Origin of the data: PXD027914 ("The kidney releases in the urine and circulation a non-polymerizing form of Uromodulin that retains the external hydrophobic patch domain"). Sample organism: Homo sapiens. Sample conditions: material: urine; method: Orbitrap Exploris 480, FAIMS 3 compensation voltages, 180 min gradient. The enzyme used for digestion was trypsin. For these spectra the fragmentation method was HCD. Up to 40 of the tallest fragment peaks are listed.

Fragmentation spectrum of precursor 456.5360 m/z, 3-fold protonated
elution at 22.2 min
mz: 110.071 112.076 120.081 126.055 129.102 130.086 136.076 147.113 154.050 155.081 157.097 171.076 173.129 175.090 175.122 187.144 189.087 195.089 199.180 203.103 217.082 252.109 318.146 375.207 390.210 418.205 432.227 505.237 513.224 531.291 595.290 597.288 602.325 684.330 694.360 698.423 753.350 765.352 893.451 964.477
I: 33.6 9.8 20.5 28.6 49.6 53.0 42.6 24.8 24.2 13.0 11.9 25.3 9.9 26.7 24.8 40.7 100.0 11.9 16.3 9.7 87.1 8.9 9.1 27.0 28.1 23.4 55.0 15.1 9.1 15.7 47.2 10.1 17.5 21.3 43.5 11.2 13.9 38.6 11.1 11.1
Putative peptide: LC(+57.02)SM(+15.99)EEAINER
Estimated probability: 70%
Runners-up: nothing close
Measured neutral mass: 1366.586 Da
Ion assignments: 175.122: y1, 418.205: y3, 531.291: y4, 602.325: y5